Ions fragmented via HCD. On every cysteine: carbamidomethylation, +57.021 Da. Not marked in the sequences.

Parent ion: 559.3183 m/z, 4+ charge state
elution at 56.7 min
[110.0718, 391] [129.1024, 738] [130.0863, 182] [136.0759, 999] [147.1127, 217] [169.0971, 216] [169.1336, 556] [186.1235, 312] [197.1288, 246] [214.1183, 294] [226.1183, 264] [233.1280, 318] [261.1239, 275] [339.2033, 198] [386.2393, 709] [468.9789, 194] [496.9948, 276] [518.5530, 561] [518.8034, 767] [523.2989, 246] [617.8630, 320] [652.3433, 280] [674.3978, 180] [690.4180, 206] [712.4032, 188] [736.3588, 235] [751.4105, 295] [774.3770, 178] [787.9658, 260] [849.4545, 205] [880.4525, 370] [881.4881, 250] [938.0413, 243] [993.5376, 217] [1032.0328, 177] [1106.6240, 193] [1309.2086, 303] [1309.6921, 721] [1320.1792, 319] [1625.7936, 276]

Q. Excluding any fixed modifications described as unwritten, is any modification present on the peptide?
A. No, there is none to report.

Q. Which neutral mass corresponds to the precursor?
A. 2233.244 Da. Working: subtract the proton mass 1.00728 from the m/z, then multiply by 4.

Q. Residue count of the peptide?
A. Length: 21 residues.

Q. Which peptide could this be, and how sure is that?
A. TITNDGATILKLLEVEHPAAK
Reliability: 0.90
Other contenders: n/a

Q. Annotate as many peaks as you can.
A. [(110.0718, "imm(H)"), (129.1024, "y(1)-H2O+"), (130.0863, "y(1)-NH3+"), (147.1127, "y(1)+"), (197.1288, "b(2)-H2O+"), (386.2393, "y(4)+"), (523.2989, "y(5)+"), (617.8630, "y(11)++"), (652.3433, "y(6)+"), (674.3978, "y(12)++"), (751.4105, "y(7)+"), (880.4525, "y(8)+"), (993.5376, "y(9)+"), (1106.6240, "y(10)+")]

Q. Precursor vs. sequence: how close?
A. The calculated m/z is 559.3152, so the error is +5.5 ppm.